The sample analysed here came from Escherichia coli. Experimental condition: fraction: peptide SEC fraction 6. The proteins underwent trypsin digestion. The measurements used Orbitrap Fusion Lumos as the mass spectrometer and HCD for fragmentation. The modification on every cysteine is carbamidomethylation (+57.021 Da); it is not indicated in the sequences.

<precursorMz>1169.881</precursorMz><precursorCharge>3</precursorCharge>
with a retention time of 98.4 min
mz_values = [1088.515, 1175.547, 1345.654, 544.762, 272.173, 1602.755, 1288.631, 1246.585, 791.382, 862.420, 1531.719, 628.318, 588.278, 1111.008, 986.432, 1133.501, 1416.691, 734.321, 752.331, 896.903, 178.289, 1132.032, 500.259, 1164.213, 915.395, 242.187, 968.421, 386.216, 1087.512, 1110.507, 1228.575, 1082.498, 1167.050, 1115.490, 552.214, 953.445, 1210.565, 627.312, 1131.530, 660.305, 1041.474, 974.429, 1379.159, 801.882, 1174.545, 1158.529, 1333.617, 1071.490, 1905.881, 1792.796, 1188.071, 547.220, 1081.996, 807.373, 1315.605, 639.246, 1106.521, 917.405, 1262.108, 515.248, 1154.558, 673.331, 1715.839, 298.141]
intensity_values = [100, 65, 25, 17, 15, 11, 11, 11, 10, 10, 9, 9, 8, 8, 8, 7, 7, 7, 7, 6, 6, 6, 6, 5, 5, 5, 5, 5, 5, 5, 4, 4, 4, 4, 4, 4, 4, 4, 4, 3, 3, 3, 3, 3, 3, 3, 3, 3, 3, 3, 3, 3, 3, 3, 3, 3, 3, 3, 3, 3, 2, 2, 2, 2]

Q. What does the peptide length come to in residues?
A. The peptide has 32 residues.

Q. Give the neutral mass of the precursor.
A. Result 3506.621 Da; calc: (m/z − 1.00728) × 3.

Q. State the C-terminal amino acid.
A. Arginine, written R.

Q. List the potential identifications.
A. FMSDASIYAFLSMEQAIADAGLSPEAYQNNPR
How sure: confident
Not ruled out: none close

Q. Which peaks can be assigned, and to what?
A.
y2+: 272.173
y3+: 386.216
y4+: 500.259
y5+: 628.318
y6+: 791.382
y7+: 862.420
y9+: 1088.515
y9++: 544.762
y10+: 1175.547
y10++: 588.278
y11+: 1288.631
y12+: 1345.654
y12++: 673.331
y13+: 1416.691
y14+: 1531.719
y15+: 1602.755
y15++: 801.882
y16+: 1715.839
y21++: 1131.530
y22++: 1188.071
b5+: 552.214
b6+: 639.246
b7+: 752.331
b8+: 915.395
b9+: 986.432
b10+: 1133.501
b11+: 1246.585
b12+: 1333.617
b16+: 1792.796
b17+: 1905.881
y8-NH3+: 974.429
y9-NH3+: 1071.490
y10-NH3+: 1158.529
b7-H2O+: 734.321
b9-H2O+: 968.421
b10-H2O+: 1115.490
b11-H2O+: 1228.575
b12-H2O+: 1315.605
prec-NH3+++: 1164.213
internal-PEA: 298.141
y21++ isotope: 1132.032